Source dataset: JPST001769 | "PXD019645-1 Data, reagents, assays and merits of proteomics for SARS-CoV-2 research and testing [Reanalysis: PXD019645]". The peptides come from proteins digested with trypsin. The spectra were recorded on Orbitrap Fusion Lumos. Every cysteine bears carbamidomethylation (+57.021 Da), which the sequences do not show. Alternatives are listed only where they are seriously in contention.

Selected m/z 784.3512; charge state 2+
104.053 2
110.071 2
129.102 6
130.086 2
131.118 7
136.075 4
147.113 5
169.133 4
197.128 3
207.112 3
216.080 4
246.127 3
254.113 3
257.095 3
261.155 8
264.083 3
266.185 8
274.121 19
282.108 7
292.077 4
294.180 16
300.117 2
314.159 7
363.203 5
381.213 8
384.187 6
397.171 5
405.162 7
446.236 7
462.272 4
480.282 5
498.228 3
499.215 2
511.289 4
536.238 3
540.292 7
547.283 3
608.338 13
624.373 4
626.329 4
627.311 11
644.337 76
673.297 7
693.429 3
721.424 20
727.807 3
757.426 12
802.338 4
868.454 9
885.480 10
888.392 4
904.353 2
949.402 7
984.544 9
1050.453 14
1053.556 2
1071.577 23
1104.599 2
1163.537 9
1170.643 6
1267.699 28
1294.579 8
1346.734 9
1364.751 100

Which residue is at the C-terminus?
The residue is lysine (K).

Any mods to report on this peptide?
The answer is no.

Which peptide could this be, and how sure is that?
ICMLTFEHEMEK
Confidence: secure

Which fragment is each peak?
104.053 [imm. M]; 110.071 [imm. H]; 129.102 [y1-H2O]; 130.086 [y1-NH3]; 147.113 [y1]; 246.127 [a2]; 274.121 [b2]; 405.162 [b3]; 536.238 [y4]; 673.297 [y5]; 727.807 [y11(2+)]; 802.338 [y6]; 949.402 [y7]; 1050.453 [y8]; 1163.537 [y9]; 1294.579 [y10]

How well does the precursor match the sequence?
Calculated m/z 784.3513 implies an error of -0.1 ppm.